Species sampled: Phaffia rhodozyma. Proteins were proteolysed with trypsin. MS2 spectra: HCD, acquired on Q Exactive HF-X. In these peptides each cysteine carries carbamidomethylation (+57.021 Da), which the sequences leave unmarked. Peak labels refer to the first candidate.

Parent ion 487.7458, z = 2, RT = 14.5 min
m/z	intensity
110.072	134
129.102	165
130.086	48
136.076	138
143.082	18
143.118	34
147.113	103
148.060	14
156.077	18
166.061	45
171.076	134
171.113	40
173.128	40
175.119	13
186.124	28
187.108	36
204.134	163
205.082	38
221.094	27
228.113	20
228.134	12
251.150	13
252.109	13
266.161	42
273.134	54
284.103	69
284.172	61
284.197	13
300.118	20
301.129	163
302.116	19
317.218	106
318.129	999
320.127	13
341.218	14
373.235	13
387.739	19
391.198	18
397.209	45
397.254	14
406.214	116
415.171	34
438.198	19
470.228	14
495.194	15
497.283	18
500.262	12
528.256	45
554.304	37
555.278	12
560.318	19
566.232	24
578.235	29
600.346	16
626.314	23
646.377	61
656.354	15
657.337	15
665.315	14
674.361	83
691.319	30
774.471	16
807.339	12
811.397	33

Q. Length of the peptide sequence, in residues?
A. Residue count: 7.

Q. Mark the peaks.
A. 110.072 = H immonium, 129.102 = y1-18, 130.086 = y1-17, 136.076 = Y immonium, 147.113 = y1, 266.161 = y2-18, 273.134 = a2, 284.172 = y2, 301.129 = b2, 391.198 = internal-NYL, 397.254 = y3, 406.214 = y6(2+), 415.171 = b3, 528.256 = internal-HNYL, 560.318 = y4, 578.235 = b4, 657.337 = y5-17, 674.361 = y5, 691.319 = b5

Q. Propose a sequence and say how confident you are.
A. YHNYLHK (prob. 0.99)

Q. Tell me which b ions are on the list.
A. b2, b3, b4 and b5.

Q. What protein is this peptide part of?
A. Ribosomal protein L13A (rpL13A, Q9C1U7), residues 56 to 62.